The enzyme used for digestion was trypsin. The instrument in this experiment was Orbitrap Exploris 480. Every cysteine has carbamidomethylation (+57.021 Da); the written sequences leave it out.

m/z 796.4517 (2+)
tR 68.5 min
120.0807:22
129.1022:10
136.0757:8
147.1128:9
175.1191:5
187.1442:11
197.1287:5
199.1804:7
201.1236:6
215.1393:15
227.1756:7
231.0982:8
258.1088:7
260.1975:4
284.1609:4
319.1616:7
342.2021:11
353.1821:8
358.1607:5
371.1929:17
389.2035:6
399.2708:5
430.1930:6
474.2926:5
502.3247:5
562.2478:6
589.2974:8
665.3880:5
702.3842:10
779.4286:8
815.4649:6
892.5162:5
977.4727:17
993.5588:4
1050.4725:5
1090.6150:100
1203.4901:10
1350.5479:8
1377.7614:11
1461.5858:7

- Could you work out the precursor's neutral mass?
  From (m/z − 1.00728) × 2 we get 1590.889 Da.

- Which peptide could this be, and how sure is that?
  ITSSLPTINYLIEK (98%)

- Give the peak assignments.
  y1-H2O 129.1022
imm Y 136.0757
y1 147.1128
a2 187.1442
b2-H2O 197.1287
internal LI-CO 199.1804
internal SL 201.1236
b2 215.1393
internal LI 227.1756
b3-H2O 284.1609
b4-H2O 371.1929
b4 389.2035
y4 502.3247
internal PTINY 589.2974
y5 665.3880
internal PTINYL 702.3842
y6 779.4286
y7 892.5162
y8 993.5588
y9 1090.6150
y12 1377.7614